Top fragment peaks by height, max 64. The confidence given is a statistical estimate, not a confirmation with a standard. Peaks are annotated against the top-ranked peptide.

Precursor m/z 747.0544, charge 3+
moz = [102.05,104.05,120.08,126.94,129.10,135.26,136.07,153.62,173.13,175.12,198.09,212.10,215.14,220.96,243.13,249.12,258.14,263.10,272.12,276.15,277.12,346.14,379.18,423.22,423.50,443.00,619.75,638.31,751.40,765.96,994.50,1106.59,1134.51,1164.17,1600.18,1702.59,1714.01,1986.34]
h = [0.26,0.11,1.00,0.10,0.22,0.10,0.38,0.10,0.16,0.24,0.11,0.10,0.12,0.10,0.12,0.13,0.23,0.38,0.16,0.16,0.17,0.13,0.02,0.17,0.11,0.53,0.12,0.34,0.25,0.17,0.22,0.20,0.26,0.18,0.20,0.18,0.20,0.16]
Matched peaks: y2+ +EK 276.15, y3+ +F 423.22, y5+ +NT 638.31, y6+ +L 751.40, b2+ +FD 263.10, y1-H2O+ 129.10, y2-H2O+ 258.14, b3-H2O+ 346.14, imm E 102.05, imm F 120.08
Best candidate: FDTVNPTSSLALEILNTFEK, good
PTMs: none | Formula: C101H159N23O34 | Calculated monoisotopic mass: 2238.1420 Da | Mass error: -0.3 ppm | Matched intensity: 40% | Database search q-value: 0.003 | Protein: HEAT repeat domain-containing protein (HMPREF9195_01524, A0AA87NPX7) | Location: 179-198 | Measured neutral mass: 2238.141 Da | Order taken from the database: F1-D2, T3-I14, N16-T17, E19-K20

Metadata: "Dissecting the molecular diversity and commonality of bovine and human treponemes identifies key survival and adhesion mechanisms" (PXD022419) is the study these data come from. The sample: material: cell pellet. Proteins were digested with trypsin. Mass spectrometer: Q Exactive.